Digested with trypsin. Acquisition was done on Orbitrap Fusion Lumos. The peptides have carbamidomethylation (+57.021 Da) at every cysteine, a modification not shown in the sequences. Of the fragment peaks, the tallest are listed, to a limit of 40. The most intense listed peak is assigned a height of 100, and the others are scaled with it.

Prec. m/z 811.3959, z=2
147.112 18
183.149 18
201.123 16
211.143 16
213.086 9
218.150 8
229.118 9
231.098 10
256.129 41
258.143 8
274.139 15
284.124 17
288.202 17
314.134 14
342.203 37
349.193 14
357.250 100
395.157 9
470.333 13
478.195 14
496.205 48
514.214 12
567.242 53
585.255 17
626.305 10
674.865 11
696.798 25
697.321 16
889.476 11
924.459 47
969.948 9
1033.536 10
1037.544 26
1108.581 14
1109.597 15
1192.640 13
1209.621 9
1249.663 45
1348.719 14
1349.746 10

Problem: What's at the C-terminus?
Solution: Lysine, symbol K.

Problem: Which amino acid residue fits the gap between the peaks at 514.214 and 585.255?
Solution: The interval measures 71.041 and matches alanine (A), residue mass 71.037.

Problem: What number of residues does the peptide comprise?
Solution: 15 residues.

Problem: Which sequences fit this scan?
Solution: [Gln->pyro-Glu]-QATETAILNANYMAK
Confidence: near certain, 99%

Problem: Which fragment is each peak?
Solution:
147.11 y1+
218.15 y2+
349.19 y3+
626.31 y5+
697.32 y6+
924.46 y8+
1037.54 y9+
1108.58 y10+
1209.62 y11+
284.12 b3+
514.21 b5+
585.26 b6+
201.12 y2-NH3+
395.16 b4-H2O+
496.21 b5-H2O+
567.24 b6-H2O+
256.13 a3+
213.09 int. TE-H2O
231.10 int. TE
Another precursor seems to contribute: SSVVGGFVSHYLLEK (2+, m/z 811.43): b3+ 274.14, y7+ 889.48, y10+ 1192.64, y11+ 1249.66, y12+ 1348.72